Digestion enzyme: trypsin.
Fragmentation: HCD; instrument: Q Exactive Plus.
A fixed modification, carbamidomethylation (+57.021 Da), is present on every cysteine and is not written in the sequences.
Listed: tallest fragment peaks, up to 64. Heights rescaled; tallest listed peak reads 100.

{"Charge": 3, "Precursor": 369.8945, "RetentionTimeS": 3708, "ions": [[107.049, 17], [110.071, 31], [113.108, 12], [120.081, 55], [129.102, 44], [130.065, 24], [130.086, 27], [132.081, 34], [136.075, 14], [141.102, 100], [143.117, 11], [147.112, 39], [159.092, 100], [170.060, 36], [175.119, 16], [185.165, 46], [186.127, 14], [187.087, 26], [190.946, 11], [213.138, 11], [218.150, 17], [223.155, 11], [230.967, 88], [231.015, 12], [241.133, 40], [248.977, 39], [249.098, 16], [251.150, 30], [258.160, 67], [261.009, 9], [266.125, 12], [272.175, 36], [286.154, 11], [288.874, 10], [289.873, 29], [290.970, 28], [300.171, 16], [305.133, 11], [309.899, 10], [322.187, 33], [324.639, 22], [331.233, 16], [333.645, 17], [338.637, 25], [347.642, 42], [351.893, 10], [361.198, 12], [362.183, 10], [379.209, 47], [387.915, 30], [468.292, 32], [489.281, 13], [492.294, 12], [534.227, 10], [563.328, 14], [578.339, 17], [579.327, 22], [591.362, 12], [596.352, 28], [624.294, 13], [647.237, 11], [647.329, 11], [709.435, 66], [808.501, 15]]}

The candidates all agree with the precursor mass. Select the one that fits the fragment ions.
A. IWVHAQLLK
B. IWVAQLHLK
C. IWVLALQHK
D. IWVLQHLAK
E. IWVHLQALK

It's D: IWVLQHLAK. b and y ions that find a matching peak: 4 for A, 4 for B, 5 for C, 8 for D and 5 for E.

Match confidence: secure, 98%
Matched peaks: imm H (110.071), y1-18 (129.102), y1-17 (130.086), y1 (147.112), imm W (159.092), y2 (218.150), a2 (272.175), b2 (300.171), int. HLA (322.187), y3 (331.233), int. LQH (379.209), y4 (468.292), y8-17^2 (489.281), int. LQHL (492.294), y5-17 (579.327), y5 (596.352), y6 (709.435), y7 (808.501)